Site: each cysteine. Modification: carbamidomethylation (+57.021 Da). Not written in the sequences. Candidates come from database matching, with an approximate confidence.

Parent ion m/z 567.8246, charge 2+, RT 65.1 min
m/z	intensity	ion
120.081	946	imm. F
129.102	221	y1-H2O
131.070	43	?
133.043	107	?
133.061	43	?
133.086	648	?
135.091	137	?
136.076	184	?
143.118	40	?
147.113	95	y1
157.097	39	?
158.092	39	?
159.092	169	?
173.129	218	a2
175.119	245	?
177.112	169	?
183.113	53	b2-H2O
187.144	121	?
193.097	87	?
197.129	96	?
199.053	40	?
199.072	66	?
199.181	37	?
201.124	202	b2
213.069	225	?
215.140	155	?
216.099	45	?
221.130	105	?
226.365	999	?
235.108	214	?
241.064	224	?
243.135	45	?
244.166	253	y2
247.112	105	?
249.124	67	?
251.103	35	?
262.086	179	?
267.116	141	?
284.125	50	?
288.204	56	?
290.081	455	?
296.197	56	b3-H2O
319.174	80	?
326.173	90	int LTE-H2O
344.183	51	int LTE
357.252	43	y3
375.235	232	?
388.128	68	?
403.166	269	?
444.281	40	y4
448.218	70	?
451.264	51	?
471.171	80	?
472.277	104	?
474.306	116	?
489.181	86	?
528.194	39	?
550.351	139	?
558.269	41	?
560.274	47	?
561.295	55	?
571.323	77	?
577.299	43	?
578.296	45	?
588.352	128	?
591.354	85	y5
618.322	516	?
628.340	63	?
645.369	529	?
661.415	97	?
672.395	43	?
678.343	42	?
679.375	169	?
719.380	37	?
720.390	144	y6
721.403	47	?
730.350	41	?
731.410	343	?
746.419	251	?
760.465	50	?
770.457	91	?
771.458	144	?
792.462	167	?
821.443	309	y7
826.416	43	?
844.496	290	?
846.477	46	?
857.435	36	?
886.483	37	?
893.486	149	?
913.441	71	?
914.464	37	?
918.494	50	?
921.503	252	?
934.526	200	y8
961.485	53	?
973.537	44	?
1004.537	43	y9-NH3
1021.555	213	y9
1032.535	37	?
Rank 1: LSLTEFSLPK (secure, 99%)
Mods: none; Calculated mass: 1133.6332 Da; Precursor mass error: +1.3 ppm; Backbone bonds with an ion: 9 of 9; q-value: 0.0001

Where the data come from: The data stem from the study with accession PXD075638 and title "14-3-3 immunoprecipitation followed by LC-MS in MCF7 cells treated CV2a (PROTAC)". Taxon: Homo sapiens. Sample details: strain: MCF7; material: cells; extract: pan-14-3-3 immunoprecipitation. Digestion was done with trypsin. Acquisition: HCD on Orbitrap Exploris 480.